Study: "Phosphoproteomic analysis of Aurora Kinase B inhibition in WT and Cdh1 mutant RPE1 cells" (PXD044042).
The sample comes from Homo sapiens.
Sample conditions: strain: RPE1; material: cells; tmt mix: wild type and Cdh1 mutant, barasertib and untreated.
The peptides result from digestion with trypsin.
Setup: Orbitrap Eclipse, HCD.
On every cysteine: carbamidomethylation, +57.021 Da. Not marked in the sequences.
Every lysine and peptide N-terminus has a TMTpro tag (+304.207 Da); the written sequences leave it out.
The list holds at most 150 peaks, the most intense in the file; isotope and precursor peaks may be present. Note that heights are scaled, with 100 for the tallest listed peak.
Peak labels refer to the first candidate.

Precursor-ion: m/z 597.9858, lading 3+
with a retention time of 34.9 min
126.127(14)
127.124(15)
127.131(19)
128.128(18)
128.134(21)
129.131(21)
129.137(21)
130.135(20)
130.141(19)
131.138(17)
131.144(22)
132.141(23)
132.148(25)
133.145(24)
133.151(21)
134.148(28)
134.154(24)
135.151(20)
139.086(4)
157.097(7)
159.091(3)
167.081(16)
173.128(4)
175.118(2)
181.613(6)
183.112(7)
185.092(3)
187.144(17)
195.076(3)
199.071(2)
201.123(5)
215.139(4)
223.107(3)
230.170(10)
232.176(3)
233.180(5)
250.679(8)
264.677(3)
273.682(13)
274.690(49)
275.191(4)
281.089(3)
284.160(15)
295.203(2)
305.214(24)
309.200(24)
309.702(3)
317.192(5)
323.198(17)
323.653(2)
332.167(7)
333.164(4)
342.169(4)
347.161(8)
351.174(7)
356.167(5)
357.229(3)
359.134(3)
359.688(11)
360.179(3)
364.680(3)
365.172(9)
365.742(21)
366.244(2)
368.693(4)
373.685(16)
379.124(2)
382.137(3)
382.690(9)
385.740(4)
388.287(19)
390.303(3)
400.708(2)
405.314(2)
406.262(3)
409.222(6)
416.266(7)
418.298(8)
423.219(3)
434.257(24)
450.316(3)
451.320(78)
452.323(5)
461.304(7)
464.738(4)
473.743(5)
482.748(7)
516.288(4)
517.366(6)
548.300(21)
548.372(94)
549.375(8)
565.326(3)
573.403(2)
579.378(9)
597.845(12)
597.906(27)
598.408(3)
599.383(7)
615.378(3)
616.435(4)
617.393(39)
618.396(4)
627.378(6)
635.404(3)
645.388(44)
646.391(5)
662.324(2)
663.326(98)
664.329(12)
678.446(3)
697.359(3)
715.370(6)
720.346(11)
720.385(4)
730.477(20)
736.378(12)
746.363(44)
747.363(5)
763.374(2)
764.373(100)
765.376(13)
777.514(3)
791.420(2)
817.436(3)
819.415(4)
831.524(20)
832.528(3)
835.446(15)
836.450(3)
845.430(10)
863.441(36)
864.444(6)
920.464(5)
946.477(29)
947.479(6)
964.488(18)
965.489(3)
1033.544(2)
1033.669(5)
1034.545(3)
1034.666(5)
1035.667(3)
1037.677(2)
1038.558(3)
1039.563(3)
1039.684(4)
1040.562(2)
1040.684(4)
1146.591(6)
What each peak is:
| m/z | ion |
|---|---|
| 451.320 | y1 |
| 548.372 | y2 |
| 274.690 | y2^2 |
| 715.370 | y3 |
| 434.257 | b1 |
| 548.300 | b2 |
| 663.326 | b3 |
| 764.373 | b4 |
| 863.441 | b5 |
| 964.488 | b6 |
| 617.393 | y3-H3PO4 |
| 697.359 | y3-H2O |
| 309.200 | y3-H3PO4^2 |
| 730.477 | y4-H3PO4 |
| 365.742 | y4-H3PO4^2 |
| 831.524 | y5-H3PO4 |
| 416.266 | y5-H3PO4^2 |
| 746.363 | b4-H2O |
| 845.430 | b5-H2O |
| 946.477 | b6-H2O |
| 1146.591 | b8-H3PO4 |
| 406.262 | a1 |
| 736.378 | a4 |
| 835.446 | a5 |
| 565.326 | precursor-H3PO4^3 |
| 173.128 | TV-CO internal |
| 183.112 | TV-H2O internal |
| 187.144 | TI-CO internal |
| 201.123 | TV internal |
| 215.139 | TI internal |
| 281.089 | IS(ph) internal |
| 382.137 | TIS(ph) internal |
| 305.214 | intact tag |
| 126.127 | tag reporter |
| 127.124 | tag reporter |
| 127.131 | tag reporter |
| 128.128 | tag reporter |
| 128.134 | tag reporter |
| 129.131 | tag reporter |
| 129.137 | tag reporter |
| 130.135 | tag reporter |
| 130.141 | tag reporter |
| 131.138 | tag reporter |
| 131.144 | tag reporter |
| 132.141 | tag reporter |
| 132.148 | tag reporter |
| 133.145 | tag reporter |
| 133.151 | tag reporter |
| 134.148 | tag reporter |
| 134.154 | tag reporter |
| 135.151 | tag reporter |
| 275.191 | y2^2+i |
| 309.702 | y3-H3PO4^2+i |
| 366.244 | y4-H3PO4^2+i |
| 452.323 | y1+i |
| 549.375 | y2+i |
| 618.396 | y3-H3PO4+i |
| 664.329 | b3+i |
| 747.363 | b4-H2O+i |
| 765.376 | b4+i |
| 832.528 | y5-H3PO4+i |
| 836.450 | a5+i |
| 864.444 | b5+i |
| 947.479 | b6-H2O+i |
| 965.489 | b6+i |
Sequences that fit:
1) ENDTVTIS(ph)PK - near certain, 99%
PTMs: phosphorylation on S8 | Molecular formula: C62[13C]14H129N14[15N]4O28P | Calculated mass: 1790.9312 Da | Error: +2.4 ppm | Matched intensity: 72% | Cleavages seen: 9 of 9 | Neutral mass: 1790.936 Da | Order taken from the database: none